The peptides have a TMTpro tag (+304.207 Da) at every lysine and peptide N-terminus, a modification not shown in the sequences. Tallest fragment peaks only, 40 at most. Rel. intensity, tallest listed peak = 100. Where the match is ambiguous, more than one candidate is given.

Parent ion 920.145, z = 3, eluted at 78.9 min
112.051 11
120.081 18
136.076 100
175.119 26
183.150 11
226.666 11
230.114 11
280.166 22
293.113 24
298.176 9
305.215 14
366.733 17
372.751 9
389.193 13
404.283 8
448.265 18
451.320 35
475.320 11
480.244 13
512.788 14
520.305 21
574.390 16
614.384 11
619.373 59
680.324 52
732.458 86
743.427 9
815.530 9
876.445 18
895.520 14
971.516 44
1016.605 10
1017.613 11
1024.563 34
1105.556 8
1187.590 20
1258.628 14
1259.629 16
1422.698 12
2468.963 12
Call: EMDPVTQLYTMTSTLEYK (prob. 90%)
PTMs: only the fixed ones; Explained intensity: 32%; Cleavages seen: 6 of 17; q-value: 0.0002; Taxon: Homo sapiens; Measured neutral mass: 2757.413 Da; Residues the ladder does not order: E1-D3, P4-V5, T6-Q7, L8-L15
Labelled peaks: {"immonium Y": 136.076, "b3": 680.324, "y1": 451.320, "internal PVT-H2O": 280.166, "b5": 876.445, "whole tag": 305.215, "y2": 614.384, "y3": 743.427, "internal PVT": 298.176, "b7": 1105.556}
Probable second peptide in the scan: TNVLYELAQYASEPSEQELLR [z=3] - y1 175.119, b2 520.305, b3 619.373, b4 732.458, b5 895.520, y8 971.516, b6 1024.563, y10 1187.590, y11 1258.628

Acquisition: The sample is from Homo sapiens. Sample details: strain: LNCaP; material: nuclear lysate. enzyme=trypsin. Recorded with HCD fragmentation (instrument: Orbitrap Exploris 480).